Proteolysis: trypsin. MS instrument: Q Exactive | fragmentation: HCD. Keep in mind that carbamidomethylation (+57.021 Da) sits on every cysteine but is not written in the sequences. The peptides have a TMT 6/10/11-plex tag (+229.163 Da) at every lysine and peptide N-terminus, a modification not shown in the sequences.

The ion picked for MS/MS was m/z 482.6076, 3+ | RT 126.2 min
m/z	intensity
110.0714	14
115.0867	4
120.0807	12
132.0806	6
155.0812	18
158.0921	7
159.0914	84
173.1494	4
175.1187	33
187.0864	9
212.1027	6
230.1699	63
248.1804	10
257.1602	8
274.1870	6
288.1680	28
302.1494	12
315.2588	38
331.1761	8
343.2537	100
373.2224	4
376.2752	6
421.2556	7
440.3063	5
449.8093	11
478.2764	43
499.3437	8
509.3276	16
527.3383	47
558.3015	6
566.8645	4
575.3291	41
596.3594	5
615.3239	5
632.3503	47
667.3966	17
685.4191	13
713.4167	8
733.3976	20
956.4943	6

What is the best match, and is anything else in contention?
IPSWTGPGFVR
Certainty: 0.99

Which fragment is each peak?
{"imm. F": 120.08, "internal-GP": 155.08, "y1-NH3": 158.09, "imm. W": 159.09, "y1": 175.12, "internal-GPG": 212.10, "intact tag": 230.17, "y2-NH3": 257.16, "y2": 274.19, "y5++": 288.17, "internal-PGF": 302.15, "a1": 315.26, "b1": 343.25, "y3": 421.26, "b2": 440.31, "y4": 478.28, "a3": 499.34, "b3-H2O": 509.33, "b3": 527.34, "y5-NH3": 558.30, "y5": 575.33, "y6-NH3": 615.32, "y6": 632.35, "a4": 685.42, "b4": 713.42, "y7": 733.40}

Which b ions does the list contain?
b1, b2, b3 and b4.